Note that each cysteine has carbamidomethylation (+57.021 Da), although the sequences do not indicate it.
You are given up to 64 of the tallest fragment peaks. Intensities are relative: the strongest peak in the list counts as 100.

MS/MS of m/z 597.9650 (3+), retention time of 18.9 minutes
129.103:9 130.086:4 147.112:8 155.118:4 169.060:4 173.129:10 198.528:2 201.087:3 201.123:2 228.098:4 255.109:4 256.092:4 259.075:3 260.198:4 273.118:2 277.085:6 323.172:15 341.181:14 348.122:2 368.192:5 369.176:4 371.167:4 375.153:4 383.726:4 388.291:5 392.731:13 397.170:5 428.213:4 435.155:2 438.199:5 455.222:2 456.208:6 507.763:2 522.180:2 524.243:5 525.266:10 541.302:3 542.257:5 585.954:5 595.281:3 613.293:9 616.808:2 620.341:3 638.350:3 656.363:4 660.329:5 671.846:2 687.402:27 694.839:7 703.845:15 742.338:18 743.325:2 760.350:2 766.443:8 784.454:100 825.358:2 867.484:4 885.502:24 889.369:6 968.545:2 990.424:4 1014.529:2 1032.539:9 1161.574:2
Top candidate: QGSISSAEM[Oxidation]TPPSDKLK
Posterior probability: 0.99
PTMs: oxidation on M9
Monoisotopic mass: 1790.8720 Da
Precursor error: +0.6 ppm
Explained intensity: 84%
Backbone bonds with an ion: 12 of 16
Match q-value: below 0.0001
Source protein: histidine kinase (SMACR_02513, A0A8S8ZRS0)
Organism: Sordaria macrospora
Precursor neutral mass: 1790.873 Da
Fragment assignments: y1-H2O at 129.103, y1-NH3 at 130.086, y1 at 147.112, b2-NH3 at 169.060, int SI-CO at 173.129, int AE at 201.087, int SI at 201.123, b3-H2O at 255.109, b3-NH3 at 256.092, int EM[Oxidation]-H2O at 259.075, y2 at 260.198, b3 at 273.118, int EM[Oxidation] at 277.085, int AEM[Oxidation] at 348.122, b4-H2O at 368.192, b4-NH3 at 369.176, int SSAE at 375.153, y7-H2O 2+ at 383.726, y3 at 388.291, y7 2+ at 392.731, int PPSD at 397.170, int PSDK at 428.213, int SAEM[Oxidation] at 435.155, b5-H2O at 455.222, b5-NH3 at 456.208, y9-H2O 2+ at 507.763, int PPSDK at 525.266, b6-H2O at 542.257, b7-H2O at 613.293, y11 2+ at 616.808, int PPSDKL at 638.350, y12 2+ at 660.329, y13-CH4SO 2+ at 671.846, y6 at 687.402, y13-H2O 2+ at 694.839, y13 2+ at 703.845, b8-H2O at 742.338, b8-NH3 at 743.325, b8 at 760.350, y7-H2O at 766.443, y7 at 784.454, y8-H2O at 867.484, y8 at 885.502, b9-H2O at 889.369, y9-CH4SO at 968.545, b10-H2O at 990.424, y9-H2O at 1014.529, y9 at 1032.539, y10 at 1161.574

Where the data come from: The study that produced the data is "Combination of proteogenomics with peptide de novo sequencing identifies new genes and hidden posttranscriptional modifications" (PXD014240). Taxon: Sordaria macrospora. The sample: strain: R19027 (wild type); genotype: wild type; genome: PRJNA391581; material: mycelium; time: 7 days; medium: BMM liquid medium; method: trypsin digestion, pH 8. Proteolytic enzyme: trypsin.